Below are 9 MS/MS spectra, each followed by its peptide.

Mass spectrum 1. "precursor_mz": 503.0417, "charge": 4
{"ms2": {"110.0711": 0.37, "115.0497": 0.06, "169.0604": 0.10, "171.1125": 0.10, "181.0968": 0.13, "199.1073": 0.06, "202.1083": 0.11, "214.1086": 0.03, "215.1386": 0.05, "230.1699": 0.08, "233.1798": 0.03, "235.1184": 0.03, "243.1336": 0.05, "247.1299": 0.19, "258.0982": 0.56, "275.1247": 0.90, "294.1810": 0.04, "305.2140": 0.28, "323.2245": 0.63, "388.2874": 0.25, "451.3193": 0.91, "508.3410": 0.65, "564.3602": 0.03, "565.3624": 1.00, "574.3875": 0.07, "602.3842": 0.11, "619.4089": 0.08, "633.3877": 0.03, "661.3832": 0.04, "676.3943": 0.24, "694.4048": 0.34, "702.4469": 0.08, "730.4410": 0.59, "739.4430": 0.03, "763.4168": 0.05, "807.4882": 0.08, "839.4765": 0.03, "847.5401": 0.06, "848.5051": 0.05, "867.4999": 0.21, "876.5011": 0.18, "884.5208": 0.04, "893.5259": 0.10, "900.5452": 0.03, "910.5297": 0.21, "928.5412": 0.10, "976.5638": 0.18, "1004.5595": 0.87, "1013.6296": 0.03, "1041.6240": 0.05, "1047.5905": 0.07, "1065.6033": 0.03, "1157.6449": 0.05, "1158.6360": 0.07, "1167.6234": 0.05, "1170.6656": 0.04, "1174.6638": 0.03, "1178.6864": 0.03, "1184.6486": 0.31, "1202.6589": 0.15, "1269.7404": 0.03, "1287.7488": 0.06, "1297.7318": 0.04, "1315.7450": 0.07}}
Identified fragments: imm H (110.0711); internal-GG (115.0497); internal-PT-CO (171.1125); internal-PT-H2O (181.0968); internal-PT (199.1073); internal-TL (215.1386); internal-HP (235.1184); internal-LE (243.1336); intact tag (305.2140); y1 (451.3193); y2 (508.3410); y3 (565.3624); y4-H2O (676.3943); y4 (694.4048); b4 (763.4168); y5 (807.4882); a5 (848.5051); b5 (876.5011); a6 (976.5638); b6 (1004.5595); a8 (1174.6638); b8-H2O (1184.6486); b8 (1202.6589); a9 (1287.7488); b9-H2O (1297.7318); b9 (1315.7450)
First choice: [TMTpro]-HHPSIQPTLEGGK[TMTpro]
Match confidence: firm, 99%
Precursor mass error: +1.3 ppm
Intensity explained: 55%
Precursor neutral mass: 2008.138 Da

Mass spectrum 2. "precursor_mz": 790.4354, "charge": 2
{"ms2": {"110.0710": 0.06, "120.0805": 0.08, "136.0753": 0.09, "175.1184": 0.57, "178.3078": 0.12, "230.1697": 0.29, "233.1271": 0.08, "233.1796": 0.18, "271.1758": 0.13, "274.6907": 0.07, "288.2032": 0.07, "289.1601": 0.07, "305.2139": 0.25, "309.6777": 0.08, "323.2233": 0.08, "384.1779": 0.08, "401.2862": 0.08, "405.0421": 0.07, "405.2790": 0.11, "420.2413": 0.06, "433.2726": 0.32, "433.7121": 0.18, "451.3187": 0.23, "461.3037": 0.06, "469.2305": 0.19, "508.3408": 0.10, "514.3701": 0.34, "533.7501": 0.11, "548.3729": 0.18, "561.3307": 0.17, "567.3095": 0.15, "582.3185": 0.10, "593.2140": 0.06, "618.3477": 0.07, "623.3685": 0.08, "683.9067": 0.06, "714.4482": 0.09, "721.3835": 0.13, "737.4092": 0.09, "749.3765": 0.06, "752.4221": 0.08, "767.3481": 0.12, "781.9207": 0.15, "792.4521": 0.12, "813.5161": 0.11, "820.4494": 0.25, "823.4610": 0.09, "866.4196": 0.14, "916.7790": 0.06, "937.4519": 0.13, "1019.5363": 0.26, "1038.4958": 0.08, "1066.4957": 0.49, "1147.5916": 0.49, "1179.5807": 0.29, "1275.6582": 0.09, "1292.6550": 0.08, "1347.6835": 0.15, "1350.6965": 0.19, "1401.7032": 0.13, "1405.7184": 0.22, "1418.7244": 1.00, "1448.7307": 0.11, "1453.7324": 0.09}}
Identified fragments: y1 (175.1184); y2-NH3 (271.1758); y2 (288.2032); intact tag (305.2139); y3 (401.2862); a1 (405.2790); b1 (433.2726); y4 (514.3701); b2 (561.3307); b3 (618.3477); y6 (714.4482); b4 (767.3481); precursor-NH3++ (781.9207); y7 (813.5161); b5 (866.4196); b6 (937.4519); y9 (1019.5363); a7 (1038.4958); b7 (1066.4957); y10 (1147.5916); b8 (1179.5807); b9 (1292.6550)
First choice: [+304.2071]-QQGC[+45.9877]VAELLLR
Match confidence: good, 90%
Precursor neutral mass: 1578.856 Da

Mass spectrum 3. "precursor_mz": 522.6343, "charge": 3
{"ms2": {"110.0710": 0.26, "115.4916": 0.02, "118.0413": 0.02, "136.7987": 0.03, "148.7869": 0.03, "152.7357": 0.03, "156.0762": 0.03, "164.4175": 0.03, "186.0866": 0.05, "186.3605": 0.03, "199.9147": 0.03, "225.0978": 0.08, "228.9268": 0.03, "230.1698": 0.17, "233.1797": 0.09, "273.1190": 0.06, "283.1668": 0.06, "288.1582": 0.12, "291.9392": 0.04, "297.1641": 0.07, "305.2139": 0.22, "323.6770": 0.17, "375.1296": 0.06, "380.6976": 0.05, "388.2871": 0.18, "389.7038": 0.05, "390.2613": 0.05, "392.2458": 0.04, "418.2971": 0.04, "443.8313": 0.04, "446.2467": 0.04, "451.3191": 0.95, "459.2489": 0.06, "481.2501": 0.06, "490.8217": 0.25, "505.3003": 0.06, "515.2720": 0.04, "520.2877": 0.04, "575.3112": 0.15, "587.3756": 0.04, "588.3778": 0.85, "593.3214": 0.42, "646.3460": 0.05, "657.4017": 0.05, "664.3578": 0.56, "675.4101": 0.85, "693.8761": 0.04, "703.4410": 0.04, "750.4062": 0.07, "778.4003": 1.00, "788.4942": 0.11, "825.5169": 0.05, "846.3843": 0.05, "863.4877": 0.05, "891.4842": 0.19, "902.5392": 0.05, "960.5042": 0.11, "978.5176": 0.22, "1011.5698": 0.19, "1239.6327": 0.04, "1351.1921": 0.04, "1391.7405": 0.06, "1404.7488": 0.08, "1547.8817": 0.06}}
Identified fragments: imm H (110.0710); internal-AN (186.0866); internal-SH (225.0978); internal-NSA (273.1190); intact tag (305.2139); b1 (392.2458); y1 (451.3191); b3-H2O (575.3112); y2 (588.3778); b3 (593.3214); b4-H2O (646.3460); y3-H2O (657.4017); b4 (664.3578); y3 (675.4101); a5 (750.4062); b5 (778.4003); y4 (788.4942); a6 (863.4877); b6 (891.4842); y5 (902.5392); b7-H2O (960.5042); b7 (978.5176)
First choice: [TMTpro]-SNSANISHK[TMTpro]
Match confidence: firm, 99%
Precursor mass error: -0.5 ppm
Intensity explained: 70%
Precursor neutral mass: 1564.881 Da

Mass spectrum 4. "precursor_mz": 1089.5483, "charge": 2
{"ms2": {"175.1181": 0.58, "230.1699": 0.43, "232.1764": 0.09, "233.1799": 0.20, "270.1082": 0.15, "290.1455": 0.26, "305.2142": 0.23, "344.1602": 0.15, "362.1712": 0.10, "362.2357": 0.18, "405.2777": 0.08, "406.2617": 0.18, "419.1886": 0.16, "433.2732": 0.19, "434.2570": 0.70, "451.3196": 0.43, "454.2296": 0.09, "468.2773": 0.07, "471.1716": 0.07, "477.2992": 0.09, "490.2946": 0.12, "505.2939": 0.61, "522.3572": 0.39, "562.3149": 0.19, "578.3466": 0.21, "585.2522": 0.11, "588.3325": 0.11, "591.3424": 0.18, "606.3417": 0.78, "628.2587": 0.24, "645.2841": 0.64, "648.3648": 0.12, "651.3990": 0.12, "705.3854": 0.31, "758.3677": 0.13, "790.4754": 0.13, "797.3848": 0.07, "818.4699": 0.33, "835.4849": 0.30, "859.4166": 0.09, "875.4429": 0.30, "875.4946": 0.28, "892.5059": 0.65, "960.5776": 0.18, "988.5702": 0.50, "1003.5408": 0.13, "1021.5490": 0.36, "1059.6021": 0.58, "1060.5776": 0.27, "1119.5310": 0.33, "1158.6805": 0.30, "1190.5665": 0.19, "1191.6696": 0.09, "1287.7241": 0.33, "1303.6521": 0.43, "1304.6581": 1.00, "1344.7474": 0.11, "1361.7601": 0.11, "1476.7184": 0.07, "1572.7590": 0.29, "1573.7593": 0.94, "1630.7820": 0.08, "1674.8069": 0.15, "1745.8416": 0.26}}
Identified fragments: y1 (175.1181); internal-PGD (270.1082); y2 (290.1455); intact tag (305.2142); internal-PYT-H2O (344.1602); internal-PYT (362.1712); a1 (406.2617); y3 (419.1886); b1 (434.2570); internal-PGDIA (454.2296); internal-PEED (471.1716); a2 (477.2992); b2 (505.2939); a3 (578.3466); b3-H2O (588.3325); b3 (606.3417); y5-NH3 (628.2587); y5 (645.2841); y6 (758.3677); y7 (859.4166); b6 (875.4429); y9 (1119.5310); y10 (1190.5665); y11 (1303.6521); y14 (1572.7590)
First choice: [TMTpro]-EATPGDIAPYTIPEEDR
Match confidence: firm, 99%
Precursor mass error: +0.4 ppm
Intensity explained: 41%
Precursor neutral mass: 2177.082 Da

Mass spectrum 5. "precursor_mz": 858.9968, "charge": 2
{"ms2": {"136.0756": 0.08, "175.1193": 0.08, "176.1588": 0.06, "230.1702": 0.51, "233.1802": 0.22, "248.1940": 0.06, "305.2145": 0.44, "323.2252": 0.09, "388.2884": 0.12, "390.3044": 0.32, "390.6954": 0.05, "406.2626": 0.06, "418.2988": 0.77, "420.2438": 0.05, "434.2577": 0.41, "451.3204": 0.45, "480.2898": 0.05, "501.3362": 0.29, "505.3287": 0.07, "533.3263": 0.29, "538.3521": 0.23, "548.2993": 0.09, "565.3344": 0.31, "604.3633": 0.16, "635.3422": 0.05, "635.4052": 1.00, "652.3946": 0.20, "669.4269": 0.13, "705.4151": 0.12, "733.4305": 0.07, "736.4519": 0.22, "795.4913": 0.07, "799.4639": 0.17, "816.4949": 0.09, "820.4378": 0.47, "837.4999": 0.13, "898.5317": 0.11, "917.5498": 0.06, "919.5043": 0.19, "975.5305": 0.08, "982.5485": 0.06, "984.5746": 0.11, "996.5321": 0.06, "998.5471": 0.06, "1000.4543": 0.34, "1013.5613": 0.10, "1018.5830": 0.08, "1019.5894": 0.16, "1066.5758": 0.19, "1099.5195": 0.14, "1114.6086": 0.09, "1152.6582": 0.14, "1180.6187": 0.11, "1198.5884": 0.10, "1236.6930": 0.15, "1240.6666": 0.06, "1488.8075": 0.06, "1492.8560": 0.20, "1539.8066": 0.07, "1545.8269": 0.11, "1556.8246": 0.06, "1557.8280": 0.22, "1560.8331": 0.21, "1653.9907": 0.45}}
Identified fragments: intact tag (305.2145); a1 (390.3044); b1 (418.2988); y1 (451.3204); b2-CH4SO (501.3362); y2 (538.3521); b2 (565.3344); y3 (635.4052); b4-CH4SO (669.4269); b4 (733.4305); y4 (736.4519); b5-CH4SO (816.4949); y5 (837.4999); y6 (984.5746); b7-CH4SO (1018.5830); y8 (1152.6582)
First choice: [TMTpro]-LM[Oxidation]PAFTTPSK[TMTpro]
Match confidence: firm, 99%
Precursor mass error: +0.8 ppm
Intensity explained: 41%
Precursor neutral mass: 1715.979 Da

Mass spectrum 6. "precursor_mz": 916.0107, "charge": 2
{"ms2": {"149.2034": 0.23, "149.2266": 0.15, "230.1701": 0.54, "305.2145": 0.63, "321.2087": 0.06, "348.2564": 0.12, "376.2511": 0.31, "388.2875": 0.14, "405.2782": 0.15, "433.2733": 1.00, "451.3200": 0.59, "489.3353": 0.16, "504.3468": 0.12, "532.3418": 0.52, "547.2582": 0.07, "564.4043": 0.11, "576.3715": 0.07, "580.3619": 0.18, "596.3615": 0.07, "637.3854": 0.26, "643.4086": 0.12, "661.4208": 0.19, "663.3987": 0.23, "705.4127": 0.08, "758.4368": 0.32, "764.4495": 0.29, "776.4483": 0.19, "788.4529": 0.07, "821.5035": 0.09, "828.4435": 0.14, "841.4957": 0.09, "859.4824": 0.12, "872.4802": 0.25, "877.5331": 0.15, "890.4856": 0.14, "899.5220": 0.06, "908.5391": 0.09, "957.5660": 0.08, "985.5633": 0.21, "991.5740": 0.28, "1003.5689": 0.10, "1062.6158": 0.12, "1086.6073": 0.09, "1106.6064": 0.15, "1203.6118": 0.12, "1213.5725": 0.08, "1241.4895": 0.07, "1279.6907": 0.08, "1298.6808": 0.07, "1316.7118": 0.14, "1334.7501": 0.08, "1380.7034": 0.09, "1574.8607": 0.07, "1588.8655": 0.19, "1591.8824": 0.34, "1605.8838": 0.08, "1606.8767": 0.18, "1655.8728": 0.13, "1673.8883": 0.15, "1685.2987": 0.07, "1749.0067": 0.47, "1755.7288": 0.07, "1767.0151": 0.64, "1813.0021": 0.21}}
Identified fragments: intact tag (305.2145); a1 (348.2564); b1 (376.2511); y1 (451.3200); b2 (489.3353); y2 (564.4043); b3 (576.3715); b4 (705.4127); b5-CH4SO (788.4529); y4 (821.5035); b6-CH4SO (859.4824); y5 (908.5391); y7-CH4SO (1062.6158); b9-CH4SO (1203.6118); b10 (1380.7034)
First choice: [TMTpro]-ALSEM[Oxidation]ASEQLK[TMTpro]
Match confidence: good, 90%
Precursor mass error: +0.8 ppm
Intensity explained: 22%
Precursor neutral mass: 1830.007 Da

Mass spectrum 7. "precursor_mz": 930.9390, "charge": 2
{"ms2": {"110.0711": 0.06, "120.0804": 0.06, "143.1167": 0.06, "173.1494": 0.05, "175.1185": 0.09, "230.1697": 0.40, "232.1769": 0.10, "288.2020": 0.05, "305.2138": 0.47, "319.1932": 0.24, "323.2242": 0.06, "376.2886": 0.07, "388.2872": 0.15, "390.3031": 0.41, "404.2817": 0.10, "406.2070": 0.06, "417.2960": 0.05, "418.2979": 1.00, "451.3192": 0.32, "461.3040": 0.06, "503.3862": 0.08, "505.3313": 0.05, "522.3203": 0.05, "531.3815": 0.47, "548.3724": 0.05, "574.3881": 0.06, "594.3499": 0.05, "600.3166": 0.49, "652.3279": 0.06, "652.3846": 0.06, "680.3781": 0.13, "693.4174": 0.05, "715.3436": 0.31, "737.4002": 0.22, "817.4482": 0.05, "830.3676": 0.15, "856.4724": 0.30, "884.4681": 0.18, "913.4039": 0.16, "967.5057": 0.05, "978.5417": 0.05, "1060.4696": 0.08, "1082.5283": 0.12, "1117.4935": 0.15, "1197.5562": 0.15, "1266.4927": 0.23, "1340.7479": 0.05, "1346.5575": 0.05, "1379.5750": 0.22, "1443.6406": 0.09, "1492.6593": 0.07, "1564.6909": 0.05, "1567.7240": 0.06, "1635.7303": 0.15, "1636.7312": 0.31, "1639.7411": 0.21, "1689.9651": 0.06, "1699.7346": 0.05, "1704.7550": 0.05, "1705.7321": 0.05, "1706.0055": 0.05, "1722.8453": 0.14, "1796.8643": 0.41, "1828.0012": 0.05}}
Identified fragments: imm F (120.0804); intact tag (305.2138); a1 (390.3031); b1 (418.2979); y1 (451.3192); a2 (503.3862); b2 (531.3815); y2 (600.3166); a3 (652.3846); b3 (680.3781); y3 (715.3436); b4 (737.4002); y4 (830.3676); a5 (856.4724); b5 (884.4681); y5-CH4SO (913.4039); b6-CH4SO (967.5057); y6-CH4SO (1060.4696); b7-CH4SO (1082.5283); y7-CH4SO (1117.4935); b8-CH4SO (1197.5562); y8-CH4SO (1266.4927); b9-CH4SO (1346.5575); y9-CH4SO (1379.5750)
First choice: [+304.2071]-LIC[+45.9877]GFM[+15.9949]DDC[+45.9877]K[+304.2071]
Match confidence: good, 90%
Precursor neutral mass: 1859.863 Da

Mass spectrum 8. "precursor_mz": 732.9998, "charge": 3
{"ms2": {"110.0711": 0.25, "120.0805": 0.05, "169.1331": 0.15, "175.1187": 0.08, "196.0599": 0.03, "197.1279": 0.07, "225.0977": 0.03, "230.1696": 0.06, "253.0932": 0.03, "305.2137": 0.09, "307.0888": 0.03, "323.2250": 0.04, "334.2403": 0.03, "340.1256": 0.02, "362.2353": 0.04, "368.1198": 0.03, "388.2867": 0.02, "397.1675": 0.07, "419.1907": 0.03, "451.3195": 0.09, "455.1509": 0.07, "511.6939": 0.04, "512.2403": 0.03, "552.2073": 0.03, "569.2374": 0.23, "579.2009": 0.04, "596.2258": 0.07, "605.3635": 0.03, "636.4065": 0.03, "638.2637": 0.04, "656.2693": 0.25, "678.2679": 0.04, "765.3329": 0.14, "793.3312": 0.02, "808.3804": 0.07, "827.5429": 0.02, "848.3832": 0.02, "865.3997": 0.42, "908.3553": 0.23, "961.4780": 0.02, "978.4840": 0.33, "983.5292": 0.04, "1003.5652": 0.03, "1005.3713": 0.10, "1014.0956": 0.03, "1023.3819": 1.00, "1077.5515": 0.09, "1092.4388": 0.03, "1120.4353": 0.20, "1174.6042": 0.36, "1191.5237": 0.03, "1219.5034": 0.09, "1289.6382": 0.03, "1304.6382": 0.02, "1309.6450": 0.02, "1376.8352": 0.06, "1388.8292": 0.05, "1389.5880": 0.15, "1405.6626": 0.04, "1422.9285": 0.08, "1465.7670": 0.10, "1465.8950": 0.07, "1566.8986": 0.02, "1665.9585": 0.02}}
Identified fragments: imm H (110.0711); internal-PV-CO (169.1331); y1 (175.1187); internal-PV (197.1279); internal-SH (225.0977); internal-HD (253.0932); intact tag (305.2137); y2-NH3 (307.0888); internal-DSH (340.1256); internal-HDD (368.1198); b4++ (397.1675); internal-DSHD (455.1509); b2 (569.2374); y5-NH3 (579.2009); y5 (596.2258); b3-H2O (638.2637); b3 (656.2693); y6-NH3 (678.2679); a4 (765.3329); b4 (793.3312); y7 (808.3804); y8 (865.3997); b5 (908.3553); y9 (978.4840); b6-H2O (1005.3713); b6 (1023.3819); y10 (1077.5515); a7 (1092.4388); b7 (1120.4353); y11 (1174.6042); b8 (1219.5034); y12 (1289.6382)
First choice: [+304.2071]-C[+45.9877]DSHDDPVLGLVSGQC[+45.9877]R
Match confidence: good, 90%
Precursor neutral mass: 2195.978 Da

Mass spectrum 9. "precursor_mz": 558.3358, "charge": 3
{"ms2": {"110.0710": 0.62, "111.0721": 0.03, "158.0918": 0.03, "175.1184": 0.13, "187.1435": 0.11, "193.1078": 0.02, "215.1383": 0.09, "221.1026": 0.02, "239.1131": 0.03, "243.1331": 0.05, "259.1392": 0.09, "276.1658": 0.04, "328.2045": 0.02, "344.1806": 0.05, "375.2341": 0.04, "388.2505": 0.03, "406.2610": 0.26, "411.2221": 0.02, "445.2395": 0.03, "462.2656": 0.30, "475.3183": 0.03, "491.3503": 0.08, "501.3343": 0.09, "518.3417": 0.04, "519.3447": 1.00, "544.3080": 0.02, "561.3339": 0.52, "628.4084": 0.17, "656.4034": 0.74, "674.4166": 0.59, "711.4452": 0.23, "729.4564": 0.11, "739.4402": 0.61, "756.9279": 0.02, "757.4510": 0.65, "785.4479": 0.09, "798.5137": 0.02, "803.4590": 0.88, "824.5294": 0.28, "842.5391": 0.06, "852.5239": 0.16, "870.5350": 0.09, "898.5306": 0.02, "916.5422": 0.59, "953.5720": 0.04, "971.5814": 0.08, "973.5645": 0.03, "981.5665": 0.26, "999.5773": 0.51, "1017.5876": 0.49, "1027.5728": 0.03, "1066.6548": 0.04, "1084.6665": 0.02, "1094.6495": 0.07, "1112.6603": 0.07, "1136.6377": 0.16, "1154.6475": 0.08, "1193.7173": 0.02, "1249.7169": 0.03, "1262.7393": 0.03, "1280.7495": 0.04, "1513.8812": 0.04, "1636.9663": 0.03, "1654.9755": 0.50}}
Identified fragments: imm H (110.0710); y1-NH3 (158.0918); y1 (175.1184); internal-TL-CO (187.1435); internal-TL (215.1383); internal-HT-H2O (221.1026); internal-HT (239.1131); internal-LE (243.1331); y2-NH3 (259.1392); y2 (276.1658); internal-TLE (344.1806); y3 (375.2341); b1 (406.2610); y4-NH3 (445.2395); y4 (462.2656); a2 (491.3503); b2-H2O (501.3343); b2 (519.3447); y5-NH3 (544.3080); y5 (561.3339); a3 (628.4084); b3 (656.4034); y6 (674.4166); a4 (729.4564); b4-H2O (739.4402); b4 (757.4510); y7-H2O (785.4479); y7 (803.4590); a5 (842.5391); b5-H2O (852.5239); b5 (870.5350); y8-H2O (898.5306); y8 (916.5422); a6 (971.5814); b6-H2O (981.5665); b6 (999.5773); y9 (1017.5876); a7 (1084.6665); b7-H2O (1094.6495); b7 (1112.6603); y10-H2O (1136.6377); y10 (1154.6475); b8-H2O (1193.7173); y11-H2O (1249.7169); b9-H2O (1280.7495)
First choice: [TMTpro]-TLHTLEIVSVTR
Match confidence: firm, 99%
Precursor mass error: +0.7 ppm
Intensity explained: 87%
Precursor neutral mass: 1671.986 Da

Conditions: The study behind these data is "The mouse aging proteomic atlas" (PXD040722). Material from Mus musculus was analysed. Protein cleavage by trypsin. What were the spectra measured on? Orbitrap Fusion Lumos.